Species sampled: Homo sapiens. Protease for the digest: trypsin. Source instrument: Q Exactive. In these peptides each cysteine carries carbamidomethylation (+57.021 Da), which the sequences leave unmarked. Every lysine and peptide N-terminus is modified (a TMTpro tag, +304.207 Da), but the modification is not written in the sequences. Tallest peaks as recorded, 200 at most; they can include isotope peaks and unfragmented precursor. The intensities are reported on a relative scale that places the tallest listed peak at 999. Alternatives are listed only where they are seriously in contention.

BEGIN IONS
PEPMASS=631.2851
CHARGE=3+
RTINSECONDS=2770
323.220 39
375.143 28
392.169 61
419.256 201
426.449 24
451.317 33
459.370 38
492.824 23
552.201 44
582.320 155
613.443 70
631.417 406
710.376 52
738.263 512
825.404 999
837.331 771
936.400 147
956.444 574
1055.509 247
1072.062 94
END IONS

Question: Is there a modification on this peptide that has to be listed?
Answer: No, none.

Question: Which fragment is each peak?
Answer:
375.143	y3-NH3
392.169	y3
419.256	b1
552.201	y4
582.320	b2
710.376	b3
738.263	y6
825.404	b4
837.331	y7
936.400	y8
956.444	b5
1055.509	b6

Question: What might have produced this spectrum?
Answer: NYQDMVVEGCGCR
Chance of being right: 99%
Other contenders: none close